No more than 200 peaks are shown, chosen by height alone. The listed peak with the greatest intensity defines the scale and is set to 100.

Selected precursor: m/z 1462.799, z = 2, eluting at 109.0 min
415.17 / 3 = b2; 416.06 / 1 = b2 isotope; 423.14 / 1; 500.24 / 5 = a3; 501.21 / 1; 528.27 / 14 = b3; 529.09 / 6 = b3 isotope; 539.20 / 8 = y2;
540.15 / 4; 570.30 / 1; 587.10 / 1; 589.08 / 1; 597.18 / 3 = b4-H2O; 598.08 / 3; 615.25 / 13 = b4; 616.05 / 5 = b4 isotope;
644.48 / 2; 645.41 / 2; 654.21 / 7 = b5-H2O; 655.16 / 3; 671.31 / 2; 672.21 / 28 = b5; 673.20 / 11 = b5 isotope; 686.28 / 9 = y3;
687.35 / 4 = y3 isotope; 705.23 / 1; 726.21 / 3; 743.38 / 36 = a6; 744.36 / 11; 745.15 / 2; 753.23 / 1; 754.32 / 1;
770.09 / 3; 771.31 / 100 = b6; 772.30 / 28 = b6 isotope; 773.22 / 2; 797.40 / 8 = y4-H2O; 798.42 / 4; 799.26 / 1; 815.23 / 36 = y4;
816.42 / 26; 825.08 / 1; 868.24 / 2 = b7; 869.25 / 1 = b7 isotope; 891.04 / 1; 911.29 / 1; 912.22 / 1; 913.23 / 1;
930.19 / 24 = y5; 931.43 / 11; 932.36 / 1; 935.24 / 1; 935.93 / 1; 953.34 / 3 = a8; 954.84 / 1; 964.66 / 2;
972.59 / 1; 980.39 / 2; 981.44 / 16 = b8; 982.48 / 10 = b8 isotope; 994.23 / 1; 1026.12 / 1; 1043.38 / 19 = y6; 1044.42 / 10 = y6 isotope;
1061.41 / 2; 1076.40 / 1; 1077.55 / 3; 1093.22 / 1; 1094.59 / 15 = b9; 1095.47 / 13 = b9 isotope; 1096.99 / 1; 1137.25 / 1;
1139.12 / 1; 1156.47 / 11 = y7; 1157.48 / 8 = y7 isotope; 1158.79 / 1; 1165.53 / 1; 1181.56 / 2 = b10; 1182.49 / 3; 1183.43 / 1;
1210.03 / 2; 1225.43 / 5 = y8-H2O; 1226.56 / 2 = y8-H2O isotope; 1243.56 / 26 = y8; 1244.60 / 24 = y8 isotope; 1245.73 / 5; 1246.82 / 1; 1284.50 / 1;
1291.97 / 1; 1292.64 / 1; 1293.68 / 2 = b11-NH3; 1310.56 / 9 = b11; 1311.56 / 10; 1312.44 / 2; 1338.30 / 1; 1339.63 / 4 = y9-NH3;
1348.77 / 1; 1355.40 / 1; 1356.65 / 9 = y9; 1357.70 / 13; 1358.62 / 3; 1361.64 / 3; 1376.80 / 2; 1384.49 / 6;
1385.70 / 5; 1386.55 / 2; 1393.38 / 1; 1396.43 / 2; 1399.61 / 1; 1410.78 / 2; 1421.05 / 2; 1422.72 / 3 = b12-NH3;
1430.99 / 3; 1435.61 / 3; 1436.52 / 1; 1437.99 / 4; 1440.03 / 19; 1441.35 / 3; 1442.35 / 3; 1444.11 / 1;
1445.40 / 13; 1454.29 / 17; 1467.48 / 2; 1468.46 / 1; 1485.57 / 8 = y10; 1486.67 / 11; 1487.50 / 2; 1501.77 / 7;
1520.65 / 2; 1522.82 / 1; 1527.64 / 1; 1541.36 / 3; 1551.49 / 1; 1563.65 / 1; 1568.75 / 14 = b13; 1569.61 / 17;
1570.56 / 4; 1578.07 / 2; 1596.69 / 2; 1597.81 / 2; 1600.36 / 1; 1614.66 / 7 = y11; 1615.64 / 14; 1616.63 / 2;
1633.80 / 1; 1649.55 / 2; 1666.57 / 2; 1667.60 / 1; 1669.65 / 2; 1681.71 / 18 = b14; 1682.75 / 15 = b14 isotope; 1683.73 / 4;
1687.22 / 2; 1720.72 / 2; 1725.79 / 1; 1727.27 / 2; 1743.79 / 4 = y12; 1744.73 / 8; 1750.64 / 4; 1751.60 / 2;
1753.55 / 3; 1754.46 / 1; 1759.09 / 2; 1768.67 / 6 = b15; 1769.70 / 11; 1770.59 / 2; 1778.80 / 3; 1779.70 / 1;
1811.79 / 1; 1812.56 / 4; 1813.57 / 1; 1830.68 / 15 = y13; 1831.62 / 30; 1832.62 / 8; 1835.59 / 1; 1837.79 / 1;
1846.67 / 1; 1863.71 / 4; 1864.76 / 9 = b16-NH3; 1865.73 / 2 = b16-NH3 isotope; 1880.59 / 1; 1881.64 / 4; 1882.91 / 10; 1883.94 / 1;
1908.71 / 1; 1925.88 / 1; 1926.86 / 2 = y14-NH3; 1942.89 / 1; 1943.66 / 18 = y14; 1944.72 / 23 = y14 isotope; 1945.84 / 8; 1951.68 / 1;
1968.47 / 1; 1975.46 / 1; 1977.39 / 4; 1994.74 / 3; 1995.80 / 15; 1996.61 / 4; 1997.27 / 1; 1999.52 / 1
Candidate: [TMT6plex]-QGLSGVPILSEEELSLLDEFYK[TMT6plex] [near certain, 99%]
Elemental formula: C128[13C]8H216N26[15N]2O42
Theoretical neutral mass: 2923.5836 Da
Bonds covered: 19 of 21
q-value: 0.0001
Protein: Caprin-1 (Caprin1, Q60865)
Organism: Mus musculus
Measured neutral mass: 2923.583 Da

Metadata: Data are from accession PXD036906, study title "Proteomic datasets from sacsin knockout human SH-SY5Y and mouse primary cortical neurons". The sample is from Mus musculus. Digested with trypsin. Precursors were fragmented using CID. MS2 resolution: low (0.5 m/z tolerance).